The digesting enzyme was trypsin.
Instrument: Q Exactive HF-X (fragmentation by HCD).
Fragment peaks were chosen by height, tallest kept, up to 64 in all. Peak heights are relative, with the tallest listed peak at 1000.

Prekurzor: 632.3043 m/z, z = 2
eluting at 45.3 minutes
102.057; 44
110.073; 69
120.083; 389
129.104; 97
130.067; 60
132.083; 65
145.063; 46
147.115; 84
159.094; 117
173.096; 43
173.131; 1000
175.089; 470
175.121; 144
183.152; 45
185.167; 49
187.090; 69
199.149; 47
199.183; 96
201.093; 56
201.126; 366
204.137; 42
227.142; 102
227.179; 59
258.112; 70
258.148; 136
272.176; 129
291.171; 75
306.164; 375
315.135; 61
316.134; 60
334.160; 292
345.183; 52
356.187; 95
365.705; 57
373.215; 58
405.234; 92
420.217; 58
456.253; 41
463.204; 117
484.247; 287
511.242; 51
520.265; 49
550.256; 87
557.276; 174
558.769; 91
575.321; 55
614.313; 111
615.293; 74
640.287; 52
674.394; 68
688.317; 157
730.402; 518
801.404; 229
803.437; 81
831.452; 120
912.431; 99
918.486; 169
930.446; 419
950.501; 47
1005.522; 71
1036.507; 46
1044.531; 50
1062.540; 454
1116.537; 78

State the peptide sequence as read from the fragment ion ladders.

The precursor is at m/z 632.3043, its charge is 2+, and its neutral mass is 1262.594 Da.

Reading from the C-terminal end, the y series starts at water plus a proton (19.018):
y1 147.115: +128.097 = K
y2 204.137: +57.022 = G
y3 291.171: +87.034 = S
y4 420.217: +129.046 = E
y5 557.276: +137.059 = H
y6 688.317: +131.041 = M
y7 801.404: +113.087 = L/I
y8 930.446: +129.042 = E
y9 1116.537: +186.091 = W
Delta mass, final y ion to intact peptide (MH+): 147.06 = F

The b series is read from the N-terminus and starts from a proton (1.007):
b2 334.160: +333.153 = a gap consistent with F + W
b3 463.204: +129.044 = E

Assigned peptide FWELMHESGK, theoretical mass 1262.575 Da. The mass differences alone cannot distinguish L from I.

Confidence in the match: confident
Peak labels:
930.45 y8
120.08 immonium F
306.16 a2
334.16 b2
801.40 y7
557.28 y5
688.32 y6
463.20 b3
159.09 immonium W
912.43 y8-H2O
129.10 y1-H2O
558.77 y9 2+
550.26 y9-NH3 2+
147.12 y1
1116.54 y9
291.17 y3
110.07 immonium H
420.22 y4
511.24 internal ELMH
102.06 immonium E
204.14 y2